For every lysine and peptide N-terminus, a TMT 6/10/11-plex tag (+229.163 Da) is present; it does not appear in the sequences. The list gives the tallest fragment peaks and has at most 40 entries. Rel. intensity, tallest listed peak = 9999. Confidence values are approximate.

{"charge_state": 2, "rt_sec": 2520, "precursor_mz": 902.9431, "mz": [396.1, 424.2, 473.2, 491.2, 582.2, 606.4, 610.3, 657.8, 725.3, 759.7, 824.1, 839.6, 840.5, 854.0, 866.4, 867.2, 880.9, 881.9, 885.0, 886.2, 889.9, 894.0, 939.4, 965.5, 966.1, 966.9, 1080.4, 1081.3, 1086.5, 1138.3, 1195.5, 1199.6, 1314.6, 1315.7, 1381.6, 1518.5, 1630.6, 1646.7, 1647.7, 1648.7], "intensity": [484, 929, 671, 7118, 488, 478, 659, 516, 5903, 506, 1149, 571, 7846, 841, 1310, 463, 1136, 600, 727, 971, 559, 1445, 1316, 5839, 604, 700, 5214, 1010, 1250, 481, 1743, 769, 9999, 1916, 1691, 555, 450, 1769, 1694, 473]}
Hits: {"GHWDDVFLDSTQR": "confident, 99%"}
Formula: C77[13C]4H118N21[15N]O25; Theoretical neutral mass: 1803.8743 Da; Share of listed intensity explained: 83%; Bond coverage: 10 of 12; Protein: RNA polymerase II-associated protein 3 (RPAP3, Q9H6T3); Protein positions: 401-413; Precursor neutral mass: 1803.872 Da; Residues the ladder does not order: S10-Q12
Annotation: 1314.6 b9, 840.5 b5, 491.2 y4, 725.3 b4, 965.5 y8, 1080.4 y9, 1315.7 b9 isotope, 1195.5 y10, 1381.6 y11, 894.0 parent-H2O 2+, 939.4 b6, 866.4 y7, 1086.5 b7, 1081.3 y9 isotope, 424.2 b2, 1199.6 b8, 473.2 y4-H2O, 610.3 b3, 1518.5 y12, 657.8 b9 2+, 759.7 y12 2+, 582.2 a3, 396.1 a2, 606.4 y5, 867.2 y7 isotope, 1630.6 b12

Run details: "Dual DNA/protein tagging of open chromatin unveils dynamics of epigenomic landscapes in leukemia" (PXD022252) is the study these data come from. Organism: Homo sapiens. Sample conditions: material: nuclear lysate; extract: streptavidin enrichment of biotin-tagged chromatin proteins. Cleaved with trypsin. Instrument: LTQ Orbitrap; fragmentation: CID. Fragment masses are of low resolution, good to about 0.5 m/z.